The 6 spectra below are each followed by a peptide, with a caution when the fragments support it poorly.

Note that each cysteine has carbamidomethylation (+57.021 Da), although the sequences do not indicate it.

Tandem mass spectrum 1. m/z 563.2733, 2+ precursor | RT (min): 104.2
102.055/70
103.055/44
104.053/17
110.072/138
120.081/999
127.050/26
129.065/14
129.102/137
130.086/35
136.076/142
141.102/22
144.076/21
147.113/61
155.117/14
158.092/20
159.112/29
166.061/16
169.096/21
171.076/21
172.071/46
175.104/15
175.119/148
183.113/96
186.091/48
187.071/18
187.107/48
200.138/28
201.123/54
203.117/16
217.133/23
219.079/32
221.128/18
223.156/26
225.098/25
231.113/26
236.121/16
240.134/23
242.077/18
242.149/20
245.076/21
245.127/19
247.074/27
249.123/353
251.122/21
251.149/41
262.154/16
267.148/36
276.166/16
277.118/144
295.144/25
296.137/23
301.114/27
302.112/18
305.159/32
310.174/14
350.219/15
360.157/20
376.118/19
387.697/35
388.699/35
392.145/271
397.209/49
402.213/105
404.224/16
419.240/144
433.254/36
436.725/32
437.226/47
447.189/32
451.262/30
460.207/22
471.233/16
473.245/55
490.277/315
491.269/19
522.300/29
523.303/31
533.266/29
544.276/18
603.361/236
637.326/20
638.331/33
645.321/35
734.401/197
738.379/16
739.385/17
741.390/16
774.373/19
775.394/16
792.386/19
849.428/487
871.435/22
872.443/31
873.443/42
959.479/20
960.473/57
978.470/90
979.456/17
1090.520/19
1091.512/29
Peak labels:
- 175.119: y_1 +R
- 419.240: y_3 +PF
- 490.277: y_4 +A
- 603.361: y_5 +I
- 734.401: y_6 +M
- 849.428: y_7 +D
- 978.470: y_8 +E
- 277.118: b_2 +FE
- 392.145: b_3 +D
- 158.092: y_1-NH3
- 305.159: y_2-NH3
- 402.213: y_3-NH3
- 473.245: y_4-NH3
- 249.123: a_2
- 141.102: internal AP-CO
- 169.096: internal AP
- 217.133: internal PF-CO
- 219.079: internal DM-CO
- 245.076: internal ED
- 245.127: internal PF
- 247.074: internal DM
- 360.157: internal DMI
- 376.118: internal EDM
- 102.055: Imm-E
- 104.053: Imm-M
- 120.081: Imm-F
Interpretation: FEDMIAPFR
Probability correct: 99%
Probably co-isolated: HLVTLSGSTFTFSYK, charge 3, m/z 563.29; its peaks: y_1 147.113, b_2 251.149, y_2 310.174, b_3 350.219, y_3 397.209, y_4 544.276, y_5 645.321

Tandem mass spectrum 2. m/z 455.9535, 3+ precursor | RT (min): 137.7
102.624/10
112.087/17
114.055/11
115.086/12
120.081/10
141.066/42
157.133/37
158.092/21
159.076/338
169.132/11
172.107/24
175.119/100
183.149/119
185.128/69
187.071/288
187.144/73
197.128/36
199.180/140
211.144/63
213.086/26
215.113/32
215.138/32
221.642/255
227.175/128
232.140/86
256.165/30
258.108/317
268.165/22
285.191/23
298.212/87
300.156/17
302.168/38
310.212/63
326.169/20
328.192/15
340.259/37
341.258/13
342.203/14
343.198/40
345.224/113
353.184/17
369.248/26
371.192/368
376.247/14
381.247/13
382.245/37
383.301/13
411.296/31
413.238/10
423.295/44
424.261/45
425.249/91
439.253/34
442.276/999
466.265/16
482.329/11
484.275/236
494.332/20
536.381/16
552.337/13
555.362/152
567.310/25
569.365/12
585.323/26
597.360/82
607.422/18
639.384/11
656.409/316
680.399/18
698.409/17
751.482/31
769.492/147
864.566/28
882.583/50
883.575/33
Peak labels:
- 175.119: y_1 +R
- 232.140: y_2 +G
- 345.224: y_3 +I
- 442.276: y_4 +P
- 221.642: y_4++
- 555.362: y_5 +L
- 656.409: y_6 +T
- 769.492: y_7 +L
- 882.583: y_8 +I
- 187.071: b_2 +DA
- 258.108: b_3 +A
- 371.192: b_4 +L
- 484.275: b_5 +I
- 597.360: b_6 +I
- 158.092: y_1-NH3
- 215.113: y_2-NH3
- 425.249: y_4-NH3
- 639.384: y_6-NH3
- 751.482: y_7-H2O
- 376.247: y_7-H2O++
- 864.566: y_8-H2O
- 353.184: b_4-H2O
- 466.265: b_5-H2O
- 159.076: a_2
- 343.198: a_4
- 569.365: a_6
- 157.133: internal AL-CO
- 183.149: internal LP-CO
- 185.128: internal AL
- 187.144: internal LT-CO
- 197.128: internal LT-H2O
- 199.180: internal LI-CO
- 211.144: internal LP
- 215.138: internal LT
- 227.175: internal LI
- 256.165: internal AAL
- 268.165: internal PIG
- 298.212: internal ALI
- 340.259: internal LII
- 369.248: internal AALI
- 381.247: internal LPIG
- 411.296: internal ALII
- 112.087: Imm-R-NH3
Interpretation: DAALIILTLPIGR
Probability correct: 99%

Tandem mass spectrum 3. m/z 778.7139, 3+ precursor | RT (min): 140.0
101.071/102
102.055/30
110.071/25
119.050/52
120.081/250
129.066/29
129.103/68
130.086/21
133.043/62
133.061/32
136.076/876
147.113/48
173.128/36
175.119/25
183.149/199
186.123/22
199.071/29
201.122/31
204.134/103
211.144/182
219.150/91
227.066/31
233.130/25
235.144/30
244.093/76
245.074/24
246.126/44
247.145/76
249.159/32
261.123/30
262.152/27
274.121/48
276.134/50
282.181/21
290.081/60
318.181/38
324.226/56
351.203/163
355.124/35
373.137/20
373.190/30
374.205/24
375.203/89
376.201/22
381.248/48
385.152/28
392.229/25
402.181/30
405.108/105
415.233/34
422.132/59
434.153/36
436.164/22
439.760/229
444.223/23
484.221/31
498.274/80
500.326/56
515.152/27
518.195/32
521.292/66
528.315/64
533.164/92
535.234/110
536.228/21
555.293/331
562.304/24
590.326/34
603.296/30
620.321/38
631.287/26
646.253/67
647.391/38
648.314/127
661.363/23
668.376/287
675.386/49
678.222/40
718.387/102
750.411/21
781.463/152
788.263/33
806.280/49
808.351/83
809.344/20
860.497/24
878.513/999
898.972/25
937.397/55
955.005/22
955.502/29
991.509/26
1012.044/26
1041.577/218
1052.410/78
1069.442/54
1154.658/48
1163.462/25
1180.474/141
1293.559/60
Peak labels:
- 147.113: y_1 +K
- 204.134: y_2 +G
- 351.203: y_3 +F
- 498.274: y_4 +F
- 555.293: y_5 +G
- 668.376: y_6 +I
- 781.463: y_7 +L
- 878.513: y_8 +P
- 439.760: y_8++
- 1041.577: y_9 +Y
- 521.292: y_9++
- 1154.658: y_10 +L
- 247.145: b_2 +VF
- 375.203: b_3 +Q
- 535.234: b_4 +C
- 648.314: b_5 +L
- 808.351: b_6 +C
- 937.397: b_7 +E
- 1052.410: b_8 +D
- 1180.474: b_9 +Q
- 1293.559: b_10 +L
- 129.103: y_1-H2O
- 130.086: y_1-NH3
- 186.123: y_2-H2O
- 631.287: b_5-NH3
- 219.150: a_2
- 620.321: a_5
- 183.149: internal PL-CO
- 211.144: internal PL
- 227.066: internal ED-H2O
- 233.130: internal YP-CO
- 244.093: internal DQ
- 245.074: internal ED
- 246.126: internal CL-CO
- 261.123: internal YP
- 274.121: internal CL
- 276.134: internal FQ
- 290.081: internal CE
- 318.181: internal IGF
- 324.226: internal PLI
- 355.124: internal EDQ-H2O
- 373.137: internal EDQ
- 374.205: internal LYP
- 381.248: internal PLIG
- 402.181: internal QCL
- 405.108: internal CED
- 434.153: internal CLC
- 436.164: internal FQC
- 518.195: internal LCED
- 528.315: internal PLIGF
- 533.164: internal CEDQ
- 675.386: internal PLIGFF
- 101.071: Imm-Q
- 102.055: Imm-E
- 120.081: Imm-F
- 133.043: Imm-C(cam)
- 136.076: Imm-Y
Interpretation: VFQCLCEDQLYPLIGFFGK
Probability correct: 99%

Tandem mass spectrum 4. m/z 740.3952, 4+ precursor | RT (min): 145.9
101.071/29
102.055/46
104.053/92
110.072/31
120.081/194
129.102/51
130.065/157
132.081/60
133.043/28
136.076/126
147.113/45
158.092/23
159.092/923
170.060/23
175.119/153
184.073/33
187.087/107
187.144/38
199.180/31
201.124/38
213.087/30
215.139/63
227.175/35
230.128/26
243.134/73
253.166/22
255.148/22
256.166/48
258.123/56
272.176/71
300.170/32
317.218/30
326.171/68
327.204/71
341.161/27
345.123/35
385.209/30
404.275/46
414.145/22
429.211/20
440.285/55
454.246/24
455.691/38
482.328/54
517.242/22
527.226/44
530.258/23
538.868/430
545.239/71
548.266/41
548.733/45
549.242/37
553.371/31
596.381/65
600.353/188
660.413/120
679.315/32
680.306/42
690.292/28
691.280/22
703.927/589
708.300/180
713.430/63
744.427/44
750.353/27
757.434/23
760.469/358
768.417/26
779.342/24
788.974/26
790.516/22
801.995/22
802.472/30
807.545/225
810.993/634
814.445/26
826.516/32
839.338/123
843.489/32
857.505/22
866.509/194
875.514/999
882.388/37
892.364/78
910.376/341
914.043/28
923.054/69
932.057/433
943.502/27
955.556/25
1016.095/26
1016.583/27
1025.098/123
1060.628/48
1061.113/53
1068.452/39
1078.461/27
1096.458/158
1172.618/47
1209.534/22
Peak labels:
- 175.119: y_1 +R
- 807.545: y_7
- 404.275: y_7++
- 482.328: y_8++ +R
- 538.868: y_9++ +L
- 596.381: y_10++ +D
- 660.413: y_11++ +Q
- 703.927: y_12++ +S
- 760.469: y_13++ +L
- 810.993: y_14++ +T
- 875.514: y_15++ +E
- 932.057: y_16++ +L
- 1025.098: y_17++ +W
- 345.123: b_3 +CPS
- 545.239: b_5 +SL
- 708.300: b_6 +Y
- 839.338: b_7 +M
- 910.376: b_8 +A
- 1096.458: b_9 +W
- 1209.534: b_10 +L
- 158.092: y_1-NH3
- 790.516: y_7-NH3
- 801.995: y_14-H2O++
- 866.509: y_15-H2O++
- 923.054: y_16-H2O++
- 1016.095: y_17-H2O++
- 1016.583: y_17-NH3++
- 414.145: b_4-H2O
- 527.226: b_5-H2O
- 690.292: b_6-H2O
- 892.364: b_8-H2O
- 133.043: a_1
- 517.242: a_5
- 680.306: a_6
- 882.388: a_8
- 187.144: internal TL-CO
- 199.180: internal LL-CO
- 201.124: internal SL
- 215.139: internal TL
- 227.175: internal LL
- 230.128: internal AW-CO
- 243.134: internal LE
- 258.123: internal AW
- 272.176: internal WL-CO
- 300.170: internal WL
- 385.209: internal PSSL
- 429.211: internal WLE
- 530.258: internal WLET
- 679.315: internal PSSLYM
- 101.071: Imm-Q
- 102.055: Imm-E
- 104.053: Imm-M
- 136.076: Imm-Y
- 159.092: Imm-W
Interpretation: CPSSLYMAWLETLSQDLRPPVLLIR
Probability correct: 50%
Close rivals: CPSSLYMAWLETLSQDIRPPVLLIR [50%]
Probably co-isolated: AAIALLMDTFGCELLPWGIK, charge 3, m/z 740.39; its peaks: y_1 147.113, b_3 256.166, y_3 317.218, b_4 327.204, b_5 440.285, b_6 553.371, y_5 600.353, y_6 713.430, y_7 826.516, y_8 955.556, y_10 1172.618

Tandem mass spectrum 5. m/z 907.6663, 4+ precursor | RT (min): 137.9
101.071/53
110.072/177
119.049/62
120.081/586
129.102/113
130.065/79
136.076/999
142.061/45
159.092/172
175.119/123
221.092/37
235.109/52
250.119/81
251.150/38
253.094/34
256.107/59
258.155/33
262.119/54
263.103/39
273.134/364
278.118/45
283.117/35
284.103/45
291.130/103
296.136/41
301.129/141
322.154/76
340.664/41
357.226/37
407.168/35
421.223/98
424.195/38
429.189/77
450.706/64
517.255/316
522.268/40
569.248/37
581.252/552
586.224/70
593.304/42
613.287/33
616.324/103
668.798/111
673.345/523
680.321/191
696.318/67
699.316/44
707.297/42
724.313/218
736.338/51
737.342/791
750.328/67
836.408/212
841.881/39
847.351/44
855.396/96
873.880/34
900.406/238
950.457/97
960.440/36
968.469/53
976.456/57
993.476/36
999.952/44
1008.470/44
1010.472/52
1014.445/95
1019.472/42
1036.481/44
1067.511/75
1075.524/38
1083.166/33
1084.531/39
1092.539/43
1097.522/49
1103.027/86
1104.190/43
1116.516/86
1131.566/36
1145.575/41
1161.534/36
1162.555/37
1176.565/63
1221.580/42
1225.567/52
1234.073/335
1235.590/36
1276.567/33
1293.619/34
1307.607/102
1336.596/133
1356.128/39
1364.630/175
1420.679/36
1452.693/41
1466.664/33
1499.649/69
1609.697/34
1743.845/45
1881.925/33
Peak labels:
- 175.119: y_1 +R
- 322.154: y_2 +M(ox)
- 421.223: y_3 +V
- 581.252: y_4 +C
- 291.130: y_4++
- 680.321: y_5 +V
- 340.664: y_5++
- 737.342: y_6 +G
- 900.406: y_7 +Y
- 450.706: y_7++
- 1014.445: y_8 +N
- 1161.534: y_9 +F
- 1276.567: y_10 +D
- 1609.697: y_13 +DAF
- 873.880: y_14++ +H
- 1008.470: y_17++ +GVL
- 1452.693: y_25++
- 301.129: b_2 +NW
- 429.189: b_3 +Q
- 724.313: b_6 +SAH
- 1092.539: b_10
- 1221.580: b_11 +E
- 1336.596: b_12 +D
- 668.798: b_12++
- 1499.649: b_13 +Y
- 750.328: b_13++
- 1881.925: b_17
- 1067.511: b_19++ +HD
- 1103.027: b_20++ +A
- 1176.565: b_21++ +F
- 1234.073: b_22++ +D
- 1307.607: b_23++ +F
- 1364.630: b_24++ +N
- 258.155: y_2-CH4SO
- 357.226: y_3-CH4SO
- 517.255: y_4-CH4SO
- 616.324: y_5-CH4SO
- 673.345: y_6-CH4SO
- 836.408: y_7-CH4SO
- 950.457: y_8-CH4SO
- 1097.522: y_9-CH4SO
- 976.456: y_17-CH4SO++
- 999.952: y_17-NH3++
- 1420.679: y_25-CH4SO++
- 283.117: b_2-H2O
- 284.103: b_2-NH3
- 569.248: b_5-H2O
- 707.297: b_6-NH3
- 1225.567: b_22-NH3++
- 1356.128: b_24-NH3++
- 273.134: a_2
- 696.318: a_6
- 221.092: internal YG
- 235.109: internal FD-CO
- 251.150: internal LH
- 253.094: internal HD
- 262.119: internal FN
- 263.103: internal FD
- 296.136: internal SAH
- 424.195: internal QSAH
- 613.287: internal PATVED
- 101.071: Imm-Q
- 110.072: Imm-H
- 120.081: Imm-F
- 136.076: Imm-Y
- 159.092: Imm-W
Interpretation: NWQSAHPATVEDYIGVLHDAFDFNYGVCVM(ox)R
Probability correct: 99%

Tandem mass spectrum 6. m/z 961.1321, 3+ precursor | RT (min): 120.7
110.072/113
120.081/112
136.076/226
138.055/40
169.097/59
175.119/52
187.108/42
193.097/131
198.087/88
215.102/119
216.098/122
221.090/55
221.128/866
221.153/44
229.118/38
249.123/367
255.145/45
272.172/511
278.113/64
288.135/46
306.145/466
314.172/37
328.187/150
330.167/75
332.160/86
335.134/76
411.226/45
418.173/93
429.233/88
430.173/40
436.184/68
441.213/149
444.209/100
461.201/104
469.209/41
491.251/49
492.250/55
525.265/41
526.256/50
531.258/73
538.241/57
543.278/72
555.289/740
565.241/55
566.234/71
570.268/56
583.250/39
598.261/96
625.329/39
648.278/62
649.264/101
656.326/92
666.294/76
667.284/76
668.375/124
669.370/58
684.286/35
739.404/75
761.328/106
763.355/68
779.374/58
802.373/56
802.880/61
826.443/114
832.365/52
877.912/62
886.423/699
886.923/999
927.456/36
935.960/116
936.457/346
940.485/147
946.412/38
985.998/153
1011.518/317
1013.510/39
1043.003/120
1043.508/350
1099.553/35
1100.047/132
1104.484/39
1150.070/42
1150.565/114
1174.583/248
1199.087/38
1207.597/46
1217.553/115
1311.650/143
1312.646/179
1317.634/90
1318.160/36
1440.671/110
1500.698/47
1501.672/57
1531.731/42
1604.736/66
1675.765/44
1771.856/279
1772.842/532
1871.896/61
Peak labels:
- 175.119: y_1 +R
- 272.172: y_2 +P
- 555.289: y_5 +PGE
- 668.375: y_6 +L
- 739.404: y_7 +A
- 826.443: y_8 +S
- 940.485: y_9 +N
- 1011.518: y_10 +A
- 1174.583: y_11 +Y
- 1311.650: y_12 +H
- 656.326: y_12++
- 1440.671: y_13 +E
- 802.373: y_14++ +Y
- 1771.856: y_16 +PA
- 886.423: y_16++
- 935.960: y_17++ +V
- 1043.003: y_19++ +DV
- 1099.553: y_20++ +I
- 1150.070: y_21++ +T
- 249.123: b_2 +TF
- 306.145: b_3 +G
- 469.209: b_4 +Y
- 583.250: b_5 +N
- 1207.597: b_11
- 255.145: y_2-NH3
- 441.213: y_4-NH3
- 877.912: y_16-NH3++
- 288.135: b_3-H2O
- 565.241: b_5-H2O
- 666.294: b_6-H2O
- 779.374: b_7-H2O
- 221.128: a_2
- 169.097: internal PA
- 187.108: internal DV-CO
- 193.097: internal GY-CO
- 198.087: internal NT-H2O
- 215.102: internal DV
- 216.098: internal NT
- 221.090: internal GY
- 229.118: internal ID
- 278.113: internal YN
- 314.172: internal DVV
- 328.187: internal IDV
- 330.167: internal TID
- 332.160: internal PAY
- 335.134: internal GYN
- 411.226: internal DVVP
- 429.233: internal TIDV
- 430.173: internal YEH
- 436.184: internal GYNT
- 444.209: internal NTID
- 461.201: internal PAYE
- 598.261: internal PAYEH
- 761.328: internal PAYEHY
- 110.072: Imm-H
- 120.081: Imm-F
- 136.076: Imm-Y
- 802.880: y_14++ isotope
- 886.923: y_16++ isotope
- 1312.646: y_12 isotope
Interpretation: TFGYNTIDVVPAYEHYANSALPGEPR
Probability correct: 99%

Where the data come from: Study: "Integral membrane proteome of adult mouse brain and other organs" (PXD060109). The origin of the sample is Mus musculus. Sample details: genotype: wild type; material: kidney; extract: integral membrane fraction (carbonate-extracted); time: adult. Proteins were cut into peptides with trypsin.